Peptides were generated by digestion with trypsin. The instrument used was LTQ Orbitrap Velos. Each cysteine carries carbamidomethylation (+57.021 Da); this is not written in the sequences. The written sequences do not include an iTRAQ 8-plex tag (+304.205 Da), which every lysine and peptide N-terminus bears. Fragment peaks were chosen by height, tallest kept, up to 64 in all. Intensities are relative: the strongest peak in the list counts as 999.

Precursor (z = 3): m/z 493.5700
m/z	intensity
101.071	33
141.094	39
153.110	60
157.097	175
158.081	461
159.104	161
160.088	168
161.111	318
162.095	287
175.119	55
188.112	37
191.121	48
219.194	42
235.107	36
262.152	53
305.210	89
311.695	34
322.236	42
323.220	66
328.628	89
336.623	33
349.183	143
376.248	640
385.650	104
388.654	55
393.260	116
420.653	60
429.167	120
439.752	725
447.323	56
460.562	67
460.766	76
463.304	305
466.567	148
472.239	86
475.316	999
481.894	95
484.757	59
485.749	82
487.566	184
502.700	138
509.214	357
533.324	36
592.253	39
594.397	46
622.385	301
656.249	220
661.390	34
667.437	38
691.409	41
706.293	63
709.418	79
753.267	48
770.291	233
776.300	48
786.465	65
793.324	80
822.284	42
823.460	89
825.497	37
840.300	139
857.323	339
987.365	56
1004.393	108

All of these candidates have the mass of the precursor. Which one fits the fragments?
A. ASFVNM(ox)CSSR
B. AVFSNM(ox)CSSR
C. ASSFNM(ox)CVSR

B

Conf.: almost certain
What each peak is:
mz,ion
175.119,y1
235.107,internal-FS
262.152,y2
305.210,tag ion
328.628,y5²⁺
349.183,y3
376.248,b1
385.650,y6²⁺
420.653,y7-NH3²⁺
429.167,y7²⁺
447.323,a2
472.239,prec-CH4SO³⁺
475.316,b2
487.566,prec-H2O³⁺
502.700,y8²⁺
509.214,y4
592.253,y5-CH4SO
594.397,a3
622.385,b3
656.249,y5
691.409,b4-H2O
706.293,y6-CH4SO
709.418,b4
753.267,y6-NH3
770.291,y6
793.324,y7-CH4SO
823.460,b5
840.300,y7-NH3
857.323,y7
987.365,y8-NH3
1004.393,y8